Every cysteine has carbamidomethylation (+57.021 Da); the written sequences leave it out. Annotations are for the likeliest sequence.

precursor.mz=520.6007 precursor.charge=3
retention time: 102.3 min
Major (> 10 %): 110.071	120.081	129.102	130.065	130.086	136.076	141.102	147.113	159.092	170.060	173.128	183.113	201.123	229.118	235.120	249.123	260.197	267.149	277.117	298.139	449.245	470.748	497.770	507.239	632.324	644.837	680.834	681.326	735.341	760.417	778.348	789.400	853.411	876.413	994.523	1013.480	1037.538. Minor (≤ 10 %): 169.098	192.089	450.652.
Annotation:
147.113: y1 +K
260.197: y2 +I
760.417: y6
449.245: y7++ +H
994.523: y8 +P
497.770: y8++
644.837: y10++ +FF
129.102: y1-H2O
130.086: y1-NH3
735.341: internal PHQEKD
110.071: imm. H
120.081: imm. F
Interpretation: [Carbamyl]-VEFFPHQEKDIK 99%
Calculated monoisotopic mass: 1558.7780 Da
Matched intensity: 38%
Cleavages seen: 6 of 11
Protein's organism: Homo sapiens
Order not fixed by the main ion series: V1-E2, Q7-D10

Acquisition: Sampled organism(s): Homo sapiens. Sample details: strain: LoVo. The protease here was trypsin. Fragmentation | HCD.